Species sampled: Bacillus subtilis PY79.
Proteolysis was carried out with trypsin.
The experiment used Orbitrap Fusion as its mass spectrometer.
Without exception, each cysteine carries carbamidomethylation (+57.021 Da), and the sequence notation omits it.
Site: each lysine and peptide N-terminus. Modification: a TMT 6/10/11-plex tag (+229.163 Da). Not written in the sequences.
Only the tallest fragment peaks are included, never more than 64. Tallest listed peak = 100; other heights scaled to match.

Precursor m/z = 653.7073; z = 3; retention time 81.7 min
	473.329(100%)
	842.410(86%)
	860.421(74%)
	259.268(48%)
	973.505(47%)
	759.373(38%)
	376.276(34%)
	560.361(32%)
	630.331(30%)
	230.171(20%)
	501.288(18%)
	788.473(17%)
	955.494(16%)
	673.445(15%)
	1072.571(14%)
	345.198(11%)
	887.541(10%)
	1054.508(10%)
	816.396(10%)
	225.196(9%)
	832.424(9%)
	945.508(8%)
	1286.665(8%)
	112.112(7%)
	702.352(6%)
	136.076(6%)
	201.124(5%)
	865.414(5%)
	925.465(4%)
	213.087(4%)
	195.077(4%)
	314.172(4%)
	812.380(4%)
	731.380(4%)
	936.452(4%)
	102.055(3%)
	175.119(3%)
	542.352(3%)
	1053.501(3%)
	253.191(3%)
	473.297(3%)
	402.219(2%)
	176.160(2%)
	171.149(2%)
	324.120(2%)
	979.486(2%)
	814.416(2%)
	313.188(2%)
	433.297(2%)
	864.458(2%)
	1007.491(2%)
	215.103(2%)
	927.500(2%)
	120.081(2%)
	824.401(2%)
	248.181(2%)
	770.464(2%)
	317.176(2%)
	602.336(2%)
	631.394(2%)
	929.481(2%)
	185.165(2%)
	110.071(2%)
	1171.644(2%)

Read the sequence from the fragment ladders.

The precursor sits at m/z 653.7073 with charge 3+, so the neutral mass is 1958.100 Da.

With water plus a proton (19.018) as the starting point, the y ladder from the C-terminus reads:
y1 376.276: +357.258 = K(+229.16)
y2 473.329: +97.053 = P
y3 560.361: +87.032 = S
y4 673.445: +113.084 = L/I
y5 788.473: +115.028 = D
y6 887.541: +99.068 = V
From the final y ion to the full peptide (MH+): 1071.57 = a stretch that the mass alone does not identify

The b series is read from the N-terminus and starts from a proton (1.007):
b1 345.198: +344.191 = tentatively D, after taking off the terminal +229.16
b2 402.219: +57.021 = G
b3 501.288: +99.069 = V
b4 630.331: +129.043 = E
b5 759.373: +129.042 = E
b6 860.421: +101.048 = T
b7 973.505: +113.084 = L/I
b8 1072.571: +99.066 = V
b9 1171.644: +99.073 = V
b10 1286.665: +115.021 = D

The steps fix {344.191}GVEETLVVDLSPK, where a mass stands for residues that they leave open. L = Leu or Ile.

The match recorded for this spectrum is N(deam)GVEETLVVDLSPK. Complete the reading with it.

344.191 Da is (tmt)-N(deam), whose residues add up to 344.190.
The peptide's calculated mass is 1958.098 Da.

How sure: 0.99
Peaks accounted for: 102.055 imm(E), 201.124 internal LS, 215.103 internal VD, 230.171 intact tag, 314.172 internal VVD, 345.198 b1, 376.276 y1, 402.219 b2, 473.297 a3, 473.329 y2, 501.288 b3, 542.352 y3-H2O, 560.361 y3, 602.336 a4, 630.331 b4, 673.445 y4, 731.380 a5, 759.373 b5, 770.464 y5-H2O, 788.473 y5, 832.424 a6, 842.410 b6-H2O, 860.421 b6, 887.541 y6, 945.508 a7, 955.494 b7-H2O, 973.505 b7, 1072.571 b8, 1171.644 b9, 1286.665 b10